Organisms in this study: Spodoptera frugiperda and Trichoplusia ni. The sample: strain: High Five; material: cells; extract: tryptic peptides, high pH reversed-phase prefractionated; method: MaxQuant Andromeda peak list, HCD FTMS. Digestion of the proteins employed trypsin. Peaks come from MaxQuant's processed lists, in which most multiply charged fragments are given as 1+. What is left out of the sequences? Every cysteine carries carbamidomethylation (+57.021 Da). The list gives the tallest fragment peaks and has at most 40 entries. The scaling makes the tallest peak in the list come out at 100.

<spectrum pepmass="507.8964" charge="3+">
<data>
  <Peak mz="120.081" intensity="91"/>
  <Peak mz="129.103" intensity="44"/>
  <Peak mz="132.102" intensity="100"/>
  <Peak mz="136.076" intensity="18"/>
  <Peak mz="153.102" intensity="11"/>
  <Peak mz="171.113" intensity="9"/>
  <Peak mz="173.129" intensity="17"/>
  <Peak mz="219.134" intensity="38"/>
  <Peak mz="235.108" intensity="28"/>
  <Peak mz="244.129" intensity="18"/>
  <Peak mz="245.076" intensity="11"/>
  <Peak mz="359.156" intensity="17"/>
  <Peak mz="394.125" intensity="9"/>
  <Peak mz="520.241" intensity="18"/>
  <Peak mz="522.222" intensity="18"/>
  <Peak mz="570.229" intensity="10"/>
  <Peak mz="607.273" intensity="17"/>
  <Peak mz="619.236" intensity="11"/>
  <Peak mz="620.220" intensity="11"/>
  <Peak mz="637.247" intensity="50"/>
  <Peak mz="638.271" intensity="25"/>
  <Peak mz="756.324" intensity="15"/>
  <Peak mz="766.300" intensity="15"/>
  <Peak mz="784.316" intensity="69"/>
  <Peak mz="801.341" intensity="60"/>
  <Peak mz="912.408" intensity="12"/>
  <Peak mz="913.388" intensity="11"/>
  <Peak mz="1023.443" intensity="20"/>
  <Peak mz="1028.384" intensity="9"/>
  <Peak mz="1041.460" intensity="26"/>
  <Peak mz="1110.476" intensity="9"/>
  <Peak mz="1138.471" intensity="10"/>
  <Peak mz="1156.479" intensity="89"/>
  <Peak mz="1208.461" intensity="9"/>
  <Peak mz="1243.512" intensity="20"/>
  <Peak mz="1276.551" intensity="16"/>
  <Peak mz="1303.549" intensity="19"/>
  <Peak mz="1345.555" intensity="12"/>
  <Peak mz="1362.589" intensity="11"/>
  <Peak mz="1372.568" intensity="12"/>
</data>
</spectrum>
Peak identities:
m/z 120.08: imm. F
m/z 132.10: y1
m/z 136.08: imm. Y
m/z 219.13: y2
m/z 235.11: FS internal
m/z 244.13: b2
m/z 245.08: ED internal
m/z 359.16: b3
m/z 394.13: DDY internal
m/z 520.24: DFKE internal
m/z 522.22: b4
m/z 570.23: b9-NH3++
m/z 619.24: b5-H2O
m/z 620.22: b5-NH3
m/z 637.25: b5
m/z 756.32: a6
m/z 766.30: b6-H2O
m/z 784.32: b6
m/z 912.41: b7
m/z 1023.44: b8-H2O
m/z 1041.46: b8
m/z 1138.47: b9-H2O
m/z 1156.48: b9
m/z 1303.55: b10
m/z 1372.57: b11-H2O
Suggested sequence: KDDYDFKEDFSL (prob. 99%)
Mods: none
Molecular formula: C69H96N14O25
Mass error: +0.2 ppm
Neutral mass: 1520.667 Da